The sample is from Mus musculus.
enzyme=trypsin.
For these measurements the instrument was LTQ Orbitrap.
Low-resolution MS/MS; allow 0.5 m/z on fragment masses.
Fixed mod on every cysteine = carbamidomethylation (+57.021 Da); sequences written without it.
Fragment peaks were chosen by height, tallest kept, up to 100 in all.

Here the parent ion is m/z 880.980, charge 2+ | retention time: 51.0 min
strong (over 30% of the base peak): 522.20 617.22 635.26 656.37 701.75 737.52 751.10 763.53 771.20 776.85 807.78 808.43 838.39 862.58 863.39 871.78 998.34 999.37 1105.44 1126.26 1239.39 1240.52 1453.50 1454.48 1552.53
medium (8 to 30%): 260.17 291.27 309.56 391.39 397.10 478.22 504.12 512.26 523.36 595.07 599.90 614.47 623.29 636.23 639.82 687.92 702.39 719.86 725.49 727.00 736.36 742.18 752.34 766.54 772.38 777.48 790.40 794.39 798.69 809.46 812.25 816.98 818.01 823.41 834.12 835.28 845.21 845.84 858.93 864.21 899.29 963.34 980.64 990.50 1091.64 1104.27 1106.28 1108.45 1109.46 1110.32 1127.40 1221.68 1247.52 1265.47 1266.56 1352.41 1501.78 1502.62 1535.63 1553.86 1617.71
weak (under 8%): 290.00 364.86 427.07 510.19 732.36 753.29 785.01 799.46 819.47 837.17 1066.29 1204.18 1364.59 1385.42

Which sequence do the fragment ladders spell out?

The 2+ precursor at m/z 880.980 corresponds to a neutral mass of 1759.945 Da.

In the y series, reading runs from the C-terminus and begins at water plus a proton (19.018):
y2 260.17: +241.15 = perhaps K/Q + L/I (order unknown)
y 656.37: +396.20 = an unread stretch
y 771.20: +114.83 = D
y 899.29: +128.09 = K/Q
y 998.34: +99.05 = V
y 1126.26: +127.92 = K/Q
y 1239.39: +113.13 = L/I
y 1352.41: +113.02 = L/I
y 1453.50: +101.09 = T
y 1552.53: +99.03 = V
The gap from the last y ion to the whole peptide (MH+) is 208.42, which corresponds to perhaps A + H (order unknown)

b ladder, read from the N-terminal end, beginning with a proton (1.007):
b 522.20: +521.19 = an unread stretch
b 635.26: +113.06 = L/I
b 763.53: +128.27 = K/Q
b 862.58: +99.05 = V
b 990.50: +127.92 = K/Q
b 1105.44: +114.94 = D
b 1265.47: +160.03 = C(+57.02)
b 1501.78: +236.31 = perhaps H + V (order unknown)
From the last b ion up to MH+ less water: 241.16 = perhaps K/Q + L/I (order unknown)

Reading, N- to C-terminus: (208.42 Da)VTLL(K/Q)V(K/Q)DC(236.31 Da)(241.15 Da) (unresolved stretches are given as masses). Each L may be isoleucine.

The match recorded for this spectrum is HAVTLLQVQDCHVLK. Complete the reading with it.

HA weighs 208.096, for the gap of 208.42.
HV weighs 236.127, for the gap of 236.31.
LK weighs 241.179, for the gap of 241.15.
The whole peptide comes to 1759.940 Da, against 1759.945 measured.

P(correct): 99%
Peaks accounted for:
y2 +LK: 260.17
y5 +CHV: 656.37
y6 +D: 771.20
y7 +Q: 899.29
y8 +V: 998.34
y9 +Q: 1126.26
y10 +L: 1239.39
y11 +L: 1352.41
y12 +T: 1453.50
y13 +V: 1552.53
y13(2+): 776.85
y14(2+) +A: 812.25
b5: 522.20
b6 +L: 635.26
b7 +Q: 763.53
b8 +V: 862.58
b9 +Q: 990.50
b10 +D: 1105.44
b11 +C: 1265.47
b12(2+) +H: 701.75
b13 +V: 1501.78
b14(2+) +L: 807.78
y4-H2O: 478.22
y9-H2O: 1108.45
y9-NH3: 1109.46
y13-NH3: 1535.63
b3-H2O: 290.00
b5-H2O: 504.12
b6-H2O: 617.22
b11-H2O: 1247.52
b12-NH3: 1385.42
precursor-H2O(2+): 871.78
b5 isotope: 523.36
b6 isotope: 636.23
y6 isotope: 772.38
b8 isotope: 863.39
y8 isotope: 999.37
b10 isotope: 1106.28
y9-NH3 isotope: 1110.32
y9 isotope: 1127.40
y10 isotope: 1240.52
b11 isotope: 1266.56
y12 isotope: 1454.48
b13 isotope: 1502.62